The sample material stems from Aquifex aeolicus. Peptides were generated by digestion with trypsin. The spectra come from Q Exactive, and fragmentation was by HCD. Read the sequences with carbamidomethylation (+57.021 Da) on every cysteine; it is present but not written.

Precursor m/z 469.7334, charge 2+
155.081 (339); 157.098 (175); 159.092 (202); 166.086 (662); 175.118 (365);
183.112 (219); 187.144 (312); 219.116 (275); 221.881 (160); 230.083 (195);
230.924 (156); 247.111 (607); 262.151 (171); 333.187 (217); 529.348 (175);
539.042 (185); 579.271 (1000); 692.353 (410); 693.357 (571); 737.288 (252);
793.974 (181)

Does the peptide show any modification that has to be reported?
Yes. To report: oxidation on M2.

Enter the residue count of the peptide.
Peptide length = 7 residues.

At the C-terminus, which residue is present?
R, arginine.

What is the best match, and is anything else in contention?
VM[+15.9949]IPFCR (prob. 99%)

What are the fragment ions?
y1	175.118
b2-CH4SO	183.112
a2	219.116
b2	247.111
y4	579.271
y5	692.353

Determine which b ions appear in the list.
b2.

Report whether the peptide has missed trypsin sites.
No site was missed.

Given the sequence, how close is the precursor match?
m/z (calc) = 469.7330; error = +0.9 ppm.